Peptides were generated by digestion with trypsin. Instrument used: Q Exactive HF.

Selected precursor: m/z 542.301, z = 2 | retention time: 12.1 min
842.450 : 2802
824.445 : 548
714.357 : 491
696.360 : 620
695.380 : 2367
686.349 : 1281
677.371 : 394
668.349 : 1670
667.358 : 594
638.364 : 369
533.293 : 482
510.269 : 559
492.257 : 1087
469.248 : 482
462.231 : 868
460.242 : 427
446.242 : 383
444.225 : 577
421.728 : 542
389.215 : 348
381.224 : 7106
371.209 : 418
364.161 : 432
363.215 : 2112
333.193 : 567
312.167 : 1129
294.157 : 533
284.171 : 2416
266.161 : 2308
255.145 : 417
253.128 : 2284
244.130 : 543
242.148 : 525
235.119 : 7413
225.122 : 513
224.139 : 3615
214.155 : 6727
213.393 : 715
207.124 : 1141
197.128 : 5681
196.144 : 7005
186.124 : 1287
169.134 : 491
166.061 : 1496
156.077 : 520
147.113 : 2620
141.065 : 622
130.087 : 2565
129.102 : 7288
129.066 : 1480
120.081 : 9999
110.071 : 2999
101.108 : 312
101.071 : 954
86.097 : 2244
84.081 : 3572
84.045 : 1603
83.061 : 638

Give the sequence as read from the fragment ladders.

Precursor record: m/z 542.301 | charge 2+ | neutral mass 1082.587 Da.

For the y series, read from the C-terminus and start from water plus a proton (19.018):
y1 147.113: +128.095 = K
y2 284.171: +137.058 = H
y3 381.224: +97.053 = P
y4 510.269: +129.045 = E
y5 638.364: +128.095 = K
y6 695.380: +57.016 = G
y7 842.450: +147.070 = F
Remainder from the last y ion to MH+: 241.14 = a gap consistent with L/I + Q

The b ions, taken from the N-terminus, build up from a proton (1.007):
b2 242.148: +241.141 = a gap consistent with L/I + Q
b3 389.215: +147.067 = F
b4 446.242: +57.027 = G

Sequence with mass gaps: <gap 241.141>FGKEPHK.

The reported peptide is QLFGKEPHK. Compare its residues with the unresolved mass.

241.141 Da is QL, whose residues add up to 241.143.
The whole peptide comes to 1082.587 Da, against 1082.587 measured.

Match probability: 99%
Peaks accounted for: 84.045 -> immonium E-H2O; 84.081 -> immonium K-NH3; 86.097 -> immonium L/I; 101.071 -> a1; 101.108 -> immonium K; 110.071 -> immonium H; 120.081 -> immonium F; 129.102 -> y1-H2O; 130.087 -> y1-NH3; 147.113 -> y1; 186.124 -> internal-GK; 207.124 -> internal-PH-CO; 214.155 -> a2; 224.139 -> b2-H2O; 225.122 -> b2-NH3; 235.119 -> internal-PH; 242.148 -> b2; 266.161 -> y2-H2O; 284.171 -> y2; 333.193 -> internal-FGK; 363.215 -> y3-H2O; 364.161 -> internal-EPH; 371.209 -> b3-H2O; 381.224 -> y3; 389.215 -> b3; 421.728 -> y7²⁺; 446.242 -> b4; 460.242 -> b8-H2O²⁺; 462.231 -> internal-FGKE; 469.248 -> b8²⁺; 492.257 -> y4-H2O; 510.269 -> y4; 533.293 -> p-H2O²⁺; 638.364 -> y5; 677.371 -> y6-H2O; 686.349 -> b6-NH3; 695.380 -> y6; 824.445 -> y7-H2O; 842.450 -> y7